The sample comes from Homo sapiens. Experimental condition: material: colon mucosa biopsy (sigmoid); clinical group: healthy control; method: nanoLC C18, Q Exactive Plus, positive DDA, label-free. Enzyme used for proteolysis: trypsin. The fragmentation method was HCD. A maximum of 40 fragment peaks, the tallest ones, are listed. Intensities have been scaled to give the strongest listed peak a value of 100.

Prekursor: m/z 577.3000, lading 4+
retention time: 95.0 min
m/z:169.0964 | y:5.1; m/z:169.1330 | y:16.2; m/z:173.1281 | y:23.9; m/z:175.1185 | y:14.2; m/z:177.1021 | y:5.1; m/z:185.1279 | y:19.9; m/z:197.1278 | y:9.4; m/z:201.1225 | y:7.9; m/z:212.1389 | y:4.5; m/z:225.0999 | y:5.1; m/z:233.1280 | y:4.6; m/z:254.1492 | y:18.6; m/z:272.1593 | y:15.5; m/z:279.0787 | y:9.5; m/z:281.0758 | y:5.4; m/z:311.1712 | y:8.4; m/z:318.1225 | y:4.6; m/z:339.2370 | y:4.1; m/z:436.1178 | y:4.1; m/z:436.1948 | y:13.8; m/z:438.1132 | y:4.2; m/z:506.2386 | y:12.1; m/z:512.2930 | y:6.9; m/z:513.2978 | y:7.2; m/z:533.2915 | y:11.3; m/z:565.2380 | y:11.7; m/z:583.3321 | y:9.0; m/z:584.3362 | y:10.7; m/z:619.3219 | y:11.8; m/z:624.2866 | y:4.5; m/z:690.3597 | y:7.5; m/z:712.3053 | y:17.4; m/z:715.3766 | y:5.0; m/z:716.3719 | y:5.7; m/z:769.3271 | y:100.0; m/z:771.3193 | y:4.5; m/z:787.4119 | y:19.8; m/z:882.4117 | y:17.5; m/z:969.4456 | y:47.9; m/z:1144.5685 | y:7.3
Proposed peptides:
1) VPVN[Deamidated]WSHVNKPPYPALGGNMK (40%)
2) VPVNWSHVN[Deamidated]KPPYPALGGNMK (35%)
3) VPVNWSHVNKPPYPALGGNMK selected as M+1 (15%)
From protein: Plastin-1 (PLS1, Q14651)
Residues: 436-456
Labelled peaks (top candidate):
169.1330  a2
197.1278  b2
506.2386  y5
619.3219  y6
690.3597  y7
787.4119  y8